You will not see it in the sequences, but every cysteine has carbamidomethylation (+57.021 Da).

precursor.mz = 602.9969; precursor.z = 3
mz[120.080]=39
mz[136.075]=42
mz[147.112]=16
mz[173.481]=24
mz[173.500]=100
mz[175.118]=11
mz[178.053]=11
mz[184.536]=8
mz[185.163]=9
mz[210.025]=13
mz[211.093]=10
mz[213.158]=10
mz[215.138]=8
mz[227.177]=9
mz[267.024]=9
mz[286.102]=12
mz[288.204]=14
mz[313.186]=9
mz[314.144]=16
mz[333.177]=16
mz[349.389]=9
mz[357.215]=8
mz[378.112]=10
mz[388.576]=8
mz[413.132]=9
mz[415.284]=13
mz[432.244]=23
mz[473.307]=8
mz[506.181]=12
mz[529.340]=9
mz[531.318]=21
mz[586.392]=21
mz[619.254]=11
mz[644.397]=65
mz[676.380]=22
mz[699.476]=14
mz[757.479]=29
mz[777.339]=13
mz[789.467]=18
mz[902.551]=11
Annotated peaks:
120.080,immonium F
136.075,immonium Y
147.112,y_1+
313.186,internal-AQL
314.144,b_3+
333.177,y_3+
432.244,y_4+
531.318,y_5+
644.397,y_6+
757.479,y_7+
Match: NAQLAQYNFILVVGEK [good]
Formula: C83H131N21O24 | Precursor mass error: +0.7 ppm | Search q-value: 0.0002 | Stretches of unproven order: N1-Q3, L4-F9, G14-E15

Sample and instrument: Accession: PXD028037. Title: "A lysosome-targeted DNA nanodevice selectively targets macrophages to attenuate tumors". The material is from Mus musculus. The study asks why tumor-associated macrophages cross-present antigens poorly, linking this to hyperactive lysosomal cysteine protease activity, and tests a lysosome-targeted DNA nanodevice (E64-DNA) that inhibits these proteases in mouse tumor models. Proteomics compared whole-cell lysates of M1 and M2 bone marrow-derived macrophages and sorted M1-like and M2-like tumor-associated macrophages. Enzymatic digestion was performed using trypsin. Instrument: Orbitrap Fusion Lumos; fragmentation: HCD.